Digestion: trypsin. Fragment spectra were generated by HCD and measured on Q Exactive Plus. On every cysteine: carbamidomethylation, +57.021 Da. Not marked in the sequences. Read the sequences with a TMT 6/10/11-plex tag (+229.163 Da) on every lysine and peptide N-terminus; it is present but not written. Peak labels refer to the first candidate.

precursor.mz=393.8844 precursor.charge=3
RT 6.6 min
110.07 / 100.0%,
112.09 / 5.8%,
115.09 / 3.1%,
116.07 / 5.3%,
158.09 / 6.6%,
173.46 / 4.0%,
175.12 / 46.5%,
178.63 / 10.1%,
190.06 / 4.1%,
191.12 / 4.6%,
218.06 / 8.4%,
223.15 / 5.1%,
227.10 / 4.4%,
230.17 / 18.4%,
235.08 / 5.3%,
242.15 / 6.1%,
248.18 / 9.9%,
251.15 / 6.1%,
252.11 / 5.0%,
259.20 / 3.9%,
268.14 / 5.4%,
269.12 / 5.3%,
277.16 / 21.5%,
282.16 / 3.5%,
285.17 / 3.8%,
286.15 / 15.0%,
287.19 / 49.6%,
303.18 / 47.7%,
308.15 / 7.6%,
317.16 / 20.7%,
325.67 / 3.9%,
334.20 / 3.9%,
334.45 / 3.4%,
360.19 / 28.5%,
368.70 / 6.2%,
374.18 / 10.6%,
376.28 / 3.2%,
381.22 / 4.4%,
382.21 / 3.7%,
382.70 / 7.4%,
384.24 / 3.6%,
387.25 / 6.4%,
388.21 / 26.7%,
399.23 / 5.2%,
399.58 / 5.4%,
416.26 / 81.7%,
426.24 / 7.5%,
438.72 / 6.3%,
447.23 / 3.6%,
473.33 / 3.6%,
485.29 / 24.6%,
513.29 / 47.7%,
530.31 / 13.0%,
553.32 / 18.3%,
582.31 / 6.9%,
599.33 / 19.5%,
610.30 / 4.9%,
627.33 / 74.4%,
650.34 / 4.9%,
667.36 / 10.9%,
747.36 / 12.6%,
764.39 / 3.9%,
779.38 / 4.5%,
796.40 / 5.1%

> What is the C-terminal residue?
Arginine, R.

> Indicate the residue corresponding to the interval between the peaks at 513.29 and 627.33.
The step is 114.04; asparagine (N) has residue mass 114.04 and matches it.

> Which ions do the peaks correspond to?
110.07 [Imm-H]; 112.09 [Imm-R-NH3]; 158.09 [y1-NH3]; 175.12 [y1]; 223.15 [int HL-CO]; 227.10 [int PE]; 230.17 [whole tag]; 242.15 [int LQ]; 251.15 [int HL]; 252.11 [int NH]; 259.20 [a1]; 277.16 [y4^2+]; 285.17 [y2-H2O]; 286.15 [y2-NH3]; 287.19 [b1]; 303.18 [y2]; 325.67 [y5-NH3^2+]; 374.18 [b5-NH3^2+]; 382.70 [b5^2+]; 384.24 [b2]; 388.21 [parent-NH3^3+]; 399.23 [y3-NH3]; 416.26 [y3]; 438.72 [y7-NH3^2+]; 447.23 [y7^2+]; 485.29 [a3]; 513.29 [b3]; 553.32 [y4]; 599.33 [a4]; 610.30 [b4-NH3]; 627.33 [b4]; 650.34 [y5-NH3]; 667.36 [y5]; 747.36 [b5-NH3]; 764.39 [b5]; 779.38 [y6-NH3]; 796.40 [y6]

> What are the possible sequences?
1) GPENHLQR: high, 99%

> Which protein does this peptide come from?
mRNA decay factor PAT1 domain-containing protein (CTHT_0037140, G0S7Q2, Chaetomium thermophilum), residues 470 to 477.

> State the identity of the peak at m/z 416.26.
The ion y3 gives the peak at m/z 416.26; it corresponds to the last 3 residues (LQR), charge 1+.

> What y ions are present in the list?
y1, y2, y3, y4, y5, y6 and y7.

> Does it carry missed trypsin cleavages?
None.